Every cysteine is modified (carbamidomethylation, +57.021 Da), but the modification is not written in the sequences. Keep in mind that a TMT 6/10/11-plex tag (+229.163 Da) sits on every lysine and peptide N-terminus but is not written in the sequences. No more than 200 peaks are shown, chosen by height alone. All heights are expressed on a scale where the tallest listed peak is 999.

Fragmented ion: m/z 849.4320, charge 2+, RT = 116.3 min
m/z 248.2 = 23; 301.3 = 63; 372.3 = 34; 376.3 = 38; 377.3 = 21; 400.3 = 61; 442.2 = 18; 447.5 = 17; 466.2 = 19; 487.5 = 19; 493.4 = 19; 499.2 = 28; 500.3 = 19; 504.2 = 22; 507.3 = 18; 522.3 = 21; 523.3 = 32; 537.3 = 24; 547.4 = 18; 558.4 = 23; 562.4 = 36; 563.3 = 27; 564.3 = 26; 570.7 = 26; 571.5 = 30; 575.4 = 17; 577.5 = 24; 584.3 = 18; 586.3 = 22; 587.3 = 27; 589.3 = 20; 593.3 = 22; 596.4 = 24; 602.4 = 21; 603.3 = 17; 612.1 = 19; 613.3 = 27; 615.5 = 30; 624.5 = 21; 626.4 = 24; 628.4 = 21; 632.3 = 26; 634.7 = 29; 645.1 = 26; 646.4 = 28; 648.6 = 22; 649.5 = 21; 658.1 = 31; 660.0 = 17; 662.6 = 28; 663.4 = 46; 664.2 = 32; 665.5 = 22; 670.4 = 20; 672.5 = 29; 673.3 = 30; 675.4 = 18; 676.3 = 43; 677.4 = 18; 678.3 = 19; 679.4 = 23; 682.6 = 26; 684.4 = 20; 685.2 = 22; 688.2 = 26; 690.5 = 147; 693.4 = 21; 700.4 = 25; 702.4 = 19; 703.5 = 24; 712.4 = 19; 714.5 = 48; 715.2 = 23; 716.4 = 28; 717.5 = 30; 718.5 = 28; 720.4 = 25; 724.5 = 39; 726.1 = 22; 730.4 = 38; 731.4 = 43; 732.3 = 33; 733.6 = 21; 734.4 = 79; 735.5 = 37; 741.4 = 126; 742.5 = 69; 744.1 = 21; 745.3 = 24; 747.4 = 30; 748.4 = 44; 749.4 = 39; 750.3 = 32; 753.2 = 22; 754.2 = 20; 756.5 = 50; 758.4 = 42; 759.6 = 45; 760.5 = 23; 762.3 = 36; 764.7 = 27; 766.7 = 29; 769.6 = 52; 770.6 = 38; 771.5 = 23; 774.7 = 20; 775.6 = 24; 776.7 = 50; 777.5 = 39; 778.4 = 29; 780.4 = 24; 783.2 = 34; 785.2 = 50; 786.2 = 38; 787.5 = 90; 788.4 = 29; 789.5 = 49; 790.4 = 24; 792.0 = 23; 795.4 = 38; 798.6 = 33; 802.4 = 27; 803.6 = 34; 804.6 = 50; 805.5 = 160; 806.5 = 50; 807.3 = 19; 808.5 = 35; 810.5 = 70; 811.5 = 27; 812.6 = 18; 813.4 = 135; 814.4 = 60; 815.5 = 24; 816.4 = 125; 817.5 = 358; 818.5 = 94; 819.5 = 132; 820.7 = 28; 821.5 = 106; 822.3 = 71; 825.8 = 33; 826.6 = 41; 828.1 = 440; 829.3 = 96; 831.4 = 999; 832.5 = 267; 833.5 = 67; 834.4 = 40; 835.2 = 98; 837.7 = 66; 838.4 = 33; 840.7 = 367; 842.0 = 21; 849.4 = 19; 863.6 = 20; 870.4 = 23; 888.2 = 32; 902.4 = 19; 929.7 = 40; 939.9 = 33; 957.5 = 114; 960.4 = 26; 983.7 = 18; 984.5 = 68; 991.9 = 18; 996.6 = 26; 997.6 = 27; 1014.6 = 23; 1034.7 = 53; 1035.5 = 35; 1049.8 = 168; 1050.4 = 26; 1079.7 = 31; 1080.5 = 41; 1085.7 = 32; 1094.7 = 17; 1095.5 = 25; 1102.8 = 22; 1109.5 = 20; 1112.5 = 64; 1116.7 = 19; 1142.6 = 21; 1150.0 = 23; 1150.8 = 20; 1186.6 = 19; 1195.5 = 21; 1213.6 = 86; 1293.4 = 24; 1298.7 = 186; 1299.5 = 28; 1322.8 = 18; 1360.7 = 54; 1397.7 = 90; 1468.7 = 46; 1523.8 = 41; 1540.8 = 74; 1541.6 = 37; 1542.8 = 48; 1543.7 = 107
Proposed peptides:
1. AVWQNEGAGAFYR	99%
Chemical formula: C75[13C]4H113N20[15N]O21; Precursor error: -1.8 ppm; Share of listed intensity explained: 19%; Protein: Mitoferrin-2 (Slc25a28, Q8R0Z5); Protein's organism: Mus musculus; Order not fixed by the main ion series: none
Labelled peaks: 840.7 precursor-H2O 2+ | 1298.7 y11 | 690.5 y12-H2O 2+ | 741.4 y7 | 957.5 b6 | 1397.7 y12 | 1213.6 b10 | 810.5 b5-H2O | 742.5 y7 M+1 | 984.5 y9 | 1112.5 y10 | 301.3 b1 | 400.3 b2 | 1360.7 b11 | 714.5 b4 | 1523.8 b12 | 372.3 a2 | 613.3 y5 | 1095.5 y10-NH3 | 1014.6 b7 | 870.4 y8 | 558.4 a3 | 586.3 b3 | 1142.6 b9 | 684.4 y6

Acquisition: The biological material was derived from Mus musculus. Experimental condition: strain: NIH3T3; material: cell lysate; extract: biotinylated 20(S)-hydroxycholesterol probe pulldown; method: TMT6plex labelling, real-time search. Cleaved with trypsin. Fragmentation technique: CID. Low-resolution MS/MS; allow 0.5 m/z on fragment masses.